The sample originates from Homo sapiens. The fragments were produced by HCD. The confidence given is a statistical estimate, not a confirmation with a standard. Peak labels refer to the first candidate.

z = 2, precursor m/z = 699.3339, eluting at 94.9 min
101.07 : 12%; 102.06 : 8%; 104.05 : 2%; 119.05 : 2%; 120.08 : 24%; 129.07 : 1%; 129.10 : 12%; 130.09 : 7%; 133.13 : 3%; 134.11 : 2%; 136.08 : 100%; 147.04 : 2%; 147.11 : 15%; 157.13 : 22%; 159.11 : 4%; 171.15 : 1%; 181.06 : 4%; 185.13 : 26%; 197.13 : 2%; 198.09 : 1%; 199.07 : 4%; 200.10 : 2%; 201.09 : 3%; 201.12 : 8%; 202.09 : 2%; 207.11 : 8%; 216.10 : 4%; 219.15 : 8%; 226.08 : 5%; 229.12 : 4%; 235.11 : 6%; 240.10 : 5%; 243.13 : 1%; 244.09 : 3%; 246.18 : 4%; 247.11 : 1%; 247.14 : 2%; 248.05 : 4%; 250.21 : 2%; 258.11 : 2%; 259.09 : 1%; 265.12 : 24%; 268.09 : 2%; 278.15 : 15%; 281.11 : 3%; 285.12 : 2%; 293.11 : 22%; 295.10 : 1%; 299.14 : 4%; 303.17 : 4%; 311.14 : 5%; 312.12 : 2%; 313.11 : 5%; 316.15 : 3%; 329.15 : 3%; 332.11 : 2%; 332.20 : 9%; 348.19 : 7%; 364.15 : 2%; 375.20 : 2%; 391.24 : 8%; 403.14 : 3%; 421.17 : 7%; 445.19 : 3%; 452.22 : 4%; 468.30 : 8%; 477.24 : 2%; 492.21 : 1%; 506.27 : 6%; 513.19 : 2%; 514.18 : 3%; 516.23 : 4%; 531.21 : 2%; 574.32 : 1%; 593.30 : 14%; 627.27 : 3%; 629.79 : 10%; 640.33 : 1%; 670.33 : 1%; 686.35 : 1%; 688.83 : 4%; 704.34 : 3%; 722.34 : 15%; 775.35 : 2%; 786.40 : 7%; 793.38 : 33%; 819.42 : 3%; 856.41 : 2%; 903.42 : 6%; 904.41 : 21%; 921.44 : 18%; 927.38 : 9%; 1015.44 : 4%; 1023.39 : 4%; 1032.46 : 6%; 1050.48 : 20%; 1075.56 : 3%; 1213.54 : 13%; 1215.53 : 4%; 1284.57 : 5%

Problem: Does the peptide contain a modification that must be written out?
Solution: The answer is no.

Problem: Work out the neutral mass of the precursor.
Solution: Using (m/z − 1.00728) × 2, the mass is 1396.653 Da.

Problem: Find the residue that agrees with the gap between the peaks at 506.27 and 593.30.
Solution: Measured gap 87.03 versus residue mass 87.03: a match to serine (S).

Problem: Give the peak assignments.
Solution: 101.07: imm(Q), 102.06: imm(E), 104.05: imm(M), 129.10: y(1)-H2O, 130.09: y(1)-NH3, 136.08: imm(Y), 147.11: y(1), 157.13: a(2), 185.13: b(2), 200.10: int. QA, 201.09: int. AE, 201.12: int. DI-CO, 207.11: int. AY-CO, 229.12: int. DI, 235.11: int. AY, 240.10: int. EQ-H2O, 258.11: int. EQ, 265.12: int. YE-CO, 278.15: y(2), 293.11: int. YE, 311.14: int. EQA-H2O, 316.15: int. SDI, 329.15: int. EQA, 332.11: int. ESD, 348.19: b(3), 364.15: int. AYE, 391.24: y(3), 403.14: int. AESD, 421.17: int. YEQ, 445.19: int. ESDI, 452.22: y(8)-H2O++, 477.24: b(4), 492.21: int. AYEQ, 506.27: y(4), 593.30: y(5), 704.34: y(6)-H2O, 722.34: y(6), 793.38: y(7), 903.42: y(8)-H2O, 904.41: y(8)-NH3, 921.44: y(8), 1050.48: y(9), 1213.54: y(10), 1284.57: y(11)

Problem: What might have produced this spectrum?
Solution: LAYEQAESDIMK (prob. 99%)

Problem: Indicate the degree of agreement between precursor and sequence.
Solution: The error is -0.8 ppm relative to the theoretical m/z of 699.3345.